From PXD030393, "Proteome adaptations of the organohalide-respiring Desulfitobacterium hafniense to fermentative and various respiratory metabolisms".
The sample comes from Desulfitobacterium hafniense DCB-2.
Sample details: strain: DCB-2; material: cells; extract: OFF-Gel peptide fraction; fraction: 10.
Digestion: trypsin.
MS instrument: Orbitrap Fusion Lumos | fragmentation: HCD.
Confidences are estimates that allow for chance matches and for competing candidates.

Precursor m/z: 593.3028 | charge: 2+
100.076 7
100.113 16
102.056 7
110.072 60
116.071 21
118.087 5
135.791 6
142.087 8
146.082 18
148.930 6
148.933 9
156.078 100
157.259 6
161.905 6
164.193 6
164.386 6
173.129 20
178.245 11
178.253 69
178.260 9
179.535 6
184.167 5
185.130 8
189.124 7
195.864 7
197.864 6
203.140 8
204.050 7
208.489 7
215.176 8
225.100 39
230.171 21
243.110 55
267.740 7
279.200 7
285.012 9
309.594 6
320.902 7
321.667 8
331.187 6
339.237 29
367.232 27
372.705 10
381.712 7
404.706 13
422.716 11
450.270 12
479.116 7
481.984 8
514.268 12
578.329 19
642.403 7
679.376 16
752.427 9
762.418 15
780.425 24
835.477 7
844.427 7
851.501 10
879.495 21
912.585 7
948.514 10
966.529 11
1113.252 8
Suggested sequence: (+229.16)-HM(+15.99)QTTVSH (99%)
Modified residues: a TMT 6/10/11-plex tag on the N-terminus and oxidation on M2
Formula: C46[13C]4H81N14[15N]O16S
Monoisotopic mass: 1184.5811 Da
Mass error: +8.4 ppm
Protein match: FAD-dependent pyridine nucleotide-disulphide oxidoreductase (Dhaf_3154, B8G1C4)
Termini: one end was not made by the enzyme
Order taken from the database: Q3-T5
Assignments:
100.076 7 n/a
100.113 16 n/a
102.056 7 n/a
110.072 60 H immonium
116.071 21 n/a
118.087 5 n/a
135.791 6 n/a
142.087 8 n/a
146.082 18 n/a
148.930 6 n/a
148.933 9 n/a
156.078 100 y1
157.259 6 n/a
161.905 6 n/a
164.193 6 n/a
164.386 6 n/a
173.129 20 n/a
178.245 11 n/a
178.253 69 n/a
178.260 9 n/a
179.535 6 n/a
184.167 5 n/a
185.130 8 n/a
189.124 7 n/a
195.864 7 n/a
197.864 6 n/a
203.140 8 n/a
204.050 7 n/a
208.489 7 n/a
215.176 8 n/a
225.100 39 y2-H2O
230.171 21 intact tag
243.110 55 y2
267.740 7 n/a
279.200 7 n/a
285.012 9 n/a
309.594 6 n/a
320.902 7 n/a
321.667 8 n/a
331.187 6 n/a
339.237 29 a1
367.232 27 b1
372.705 10 n/a
381.712 7 n/a
404.706 13 n/a
422.716 11 b5²⁺
450.270 12 b2-CH4SO
479.116 7 n/a
481.984 8 n/a
514.268 12 b2
578.329 19 b3-CH4SO
642.403 7 n/a
679.376 16 b4-CH4SO
752.427 9 n/a
762.418 15 n/a
780.425 24 b5-CH4SO
835.477 7 n/a
844.427 7 b5
851.501 10 n/a
879.495 21 b6-CH4SO
912.585 7 n/a
948.514 10 n/a
966.529 11 b7-CH4SO
1113.252 8 n/a